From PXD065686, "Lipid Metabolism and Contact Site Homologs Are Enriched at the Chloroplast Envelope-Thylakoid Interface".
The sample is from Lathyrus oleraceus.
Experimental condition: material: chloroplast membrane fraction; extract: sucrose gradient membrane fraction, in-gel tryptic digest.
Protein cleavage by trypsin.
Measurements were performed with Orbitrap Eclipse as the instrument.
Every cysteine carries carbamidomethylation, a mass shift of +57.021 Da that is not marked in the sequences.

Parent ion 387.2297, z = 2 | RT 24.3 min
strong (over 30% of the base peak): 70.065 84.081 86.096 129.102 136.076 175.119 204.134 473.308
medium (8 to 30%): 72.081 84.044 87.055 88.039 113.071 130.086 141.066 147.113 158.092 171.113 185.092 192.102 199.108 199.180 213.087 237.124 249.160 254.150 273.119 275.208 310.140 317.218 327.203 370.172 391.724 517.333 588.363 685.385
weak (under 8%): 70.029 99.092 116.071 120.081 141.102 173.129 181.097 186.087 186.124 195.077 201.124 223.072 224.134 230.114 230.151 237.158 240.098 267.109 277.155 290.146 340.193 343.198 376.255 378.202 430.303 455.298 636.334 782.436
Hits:
1. NAASLLGK [high]
Calculated mass: 772.4443 Da; Precursor mass error: +0.7 ppm; Share of listed intensity explained: 37%
Fragment annotation:
  84.081 immonium K-NH3
  86.096 immonium L/I
  87.055 a1
  129.102 y1-H2O
  130.086 y1-NH3
  147.113 y1
  158.092 a2
  186.087 b2
  186.124 y2-H2O
  204.134 y2
  230.114 internal AAS
  240.098 b3-NH3
  317.218 y3
  343.198 internal AASL
  430.303 y4
  517.333 y5